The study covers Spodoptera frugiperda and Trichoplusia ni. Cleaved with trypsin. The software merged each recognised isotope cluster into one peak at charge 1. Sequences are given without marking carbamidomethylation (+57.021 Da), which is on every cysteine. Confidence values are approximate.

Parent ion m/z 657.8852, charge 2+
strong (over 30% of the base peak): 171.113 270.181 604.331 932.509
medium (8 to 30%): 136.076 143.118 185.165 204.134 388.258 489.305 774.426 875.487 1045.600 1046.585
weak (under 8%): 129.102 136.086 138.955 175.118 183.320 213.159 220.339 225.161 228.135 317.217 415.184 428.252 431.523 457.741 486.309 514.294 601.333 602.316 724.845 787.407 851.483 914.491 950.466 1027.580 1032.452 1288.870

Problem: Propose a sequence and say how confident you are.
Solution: GIVIGTGLN[+0.9840]TAIGK - 99%

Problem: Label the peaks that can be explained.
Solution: y2 at 204.134, y3 at 317.217, y4 at 388.258, y5 at 489.305, y6 at 604.331, y8 at 774.426, y9 at 875.487, y10 at 932.509, y11 at 1045.600, b2 at 171.113, b3 at 270.181, y1-H2O at 129.102, y10-H2O at 914.491, y11-H2O at 1027.580, y11-H2O++ at 514.294, a2 at 143.118, int(IV-CO) at 185.165, int(IV) at 213.159

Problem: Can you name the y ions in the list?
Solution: y2, y3, y4, y5, y6, y8, y9, y10 and y11.